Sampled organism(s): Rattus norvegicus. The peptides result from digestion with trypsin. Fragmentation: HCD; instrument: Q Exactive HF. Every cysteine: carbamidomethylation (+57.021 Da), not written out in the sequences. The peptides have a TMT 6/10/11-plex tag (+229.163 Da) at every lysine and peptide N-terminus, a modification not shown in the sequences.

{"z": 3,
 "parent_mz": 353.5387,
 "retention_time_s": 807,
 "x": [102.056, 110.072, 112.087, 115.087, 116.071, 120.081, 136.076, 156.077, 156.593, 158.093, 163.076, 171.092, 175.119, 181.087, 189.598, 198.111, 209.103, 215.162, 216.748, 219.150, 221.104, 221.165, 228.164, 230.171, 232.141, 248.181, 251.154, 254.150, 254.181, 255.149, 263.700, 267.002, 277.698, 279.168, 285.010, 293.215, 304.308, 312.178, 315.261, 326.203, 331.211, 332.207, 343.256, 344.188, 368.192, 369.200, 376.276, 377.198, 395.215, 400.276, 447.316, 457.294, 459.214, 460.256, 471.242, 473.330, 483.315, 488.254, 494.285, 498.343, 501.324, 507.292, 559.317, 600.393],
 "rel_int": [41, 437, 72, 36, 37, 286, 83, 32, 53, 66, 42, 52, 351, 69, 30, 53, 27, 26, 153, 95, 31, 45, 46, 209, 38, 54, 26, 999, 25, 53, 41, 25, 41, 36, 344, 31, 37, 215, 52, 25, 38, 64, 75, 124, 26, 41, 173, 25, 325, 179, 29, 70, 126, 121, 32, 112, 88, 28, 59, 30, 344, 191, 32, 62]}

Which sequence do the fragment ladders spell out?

The precursor's neutral mass is 1057.594 Da, given m/z 353.5387 and charge 3+.

y series, reading in from the C-terminus, initial value water plus a proton (19.018):
y1 175.119: +156.101 = R
y2 312.178: +137.059 = H
y3 459.214: +147.036 = M(+15.99)
From the last y ion to the whole peptide (MH+): 599.39 = unidentified residues

b series | from N-terminus | start H+ (1.007):
b1 343.256: +342.249 = L/I with the terminal +229.16
b2 400.276: +57.020 = G
b3 501.324: +101.048 = T
b4 600.393: +99.069 = V
Step from the final b ion to the whole peptide (MH+ - H2O): 440.20 = unidentified residues

Calculated mass 1057.591 Da; matched peptide LGTVM(ox)HR. The ladders do not distinguish L from I.

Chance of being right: 99%
Assigned peaks: 110.072 imm H, 112.087 imm R-NH3, 156.593 y2²⁺, 158.093 y1-NH3, 175.119 y1, 230.171 tag ion, 312.178 y2, 315.261 a1, 332.207 precursor-CH4SO³⁺, 343.256 b1, 395.215 y3-CH4SO, 400.276 b2, 459.214 y3, 473.330 a3, 483.315 b3-H2O, 494.285 y4-CH4SO, 501.324 b3, 600.393 b4